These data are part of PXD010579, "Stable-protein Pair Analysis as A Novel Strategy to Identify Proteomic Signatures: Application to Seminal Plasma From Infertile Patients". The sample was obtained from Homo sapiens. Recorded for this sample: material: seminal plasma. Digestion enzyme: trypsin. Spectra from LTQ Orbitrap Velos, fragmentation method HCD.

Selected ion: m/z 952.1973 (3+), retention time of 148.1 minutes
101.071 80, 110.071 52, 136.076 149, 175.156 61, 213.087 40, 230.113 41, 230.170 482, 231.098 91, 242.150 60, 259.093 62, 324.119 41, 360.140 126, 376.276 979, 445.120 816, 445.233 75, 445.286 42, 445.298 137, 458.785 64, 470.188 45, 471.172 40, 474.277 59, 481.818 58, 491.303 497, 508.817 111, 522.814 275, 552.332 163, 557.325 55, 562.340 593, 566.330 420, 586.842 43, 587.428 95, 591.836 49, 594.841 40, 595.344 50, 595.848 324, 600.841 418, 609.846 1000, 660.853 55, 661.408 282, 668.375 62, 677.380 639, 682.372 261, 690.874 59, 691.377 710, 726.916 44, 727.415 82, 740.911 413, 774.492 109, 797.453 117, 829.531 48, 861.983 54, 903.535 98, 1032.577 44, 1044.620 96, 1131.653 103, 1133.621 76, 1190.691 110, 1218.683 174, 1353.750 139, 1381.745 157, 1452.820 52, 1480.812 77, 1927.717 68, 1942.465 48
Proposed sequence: (tmt)-K(tmt)QGGSQSSYVLQTEELVAN(deam)K(tmt)
Reliability: almost certain, 99%
Molecular formula: C116[13C]12H211N28[15N]3O41 | Calculated mass: 2853.5692 Da | Error: +0.3 ppm | Matched intensity: 73% | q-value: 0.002 | Precursor neutral mass: 2853.570 Da
Annotation:
101.071 → imm Q
136.076 → imm Y
213.087 → int(TE-18)
230.113 → int(QT)
230.170 → cleaved tag
231.098 → int(TE)
242.150 → int(LQ)
259.093 → int(EE)
360.140 → int(TEE)
376.276 → y1
458.785 → b5^2
474.277 → y2-17
491.303 → y2
522.814 → b6^2
557.325 → b7-18^2
562.340 → y3
566.330 → b7^2
587.428 → b1
600.841 → b8-18^2
609.846 → b8^2
661.408 → y4
682.372 → b9-18^2
691.377 → b9^2
740.911 → b10^2
774.492 → y5
797.453 → b11^2
829.531 → b4
903.535 → y6
1032.577 → y7
1044.620 → b6
1131.653 → b7
1133.621 → y8
1190.691 → a8
1218.683 → b8
1353.750 → a9
1381.745 → b9
1452.820 → a10
1480.812 → b10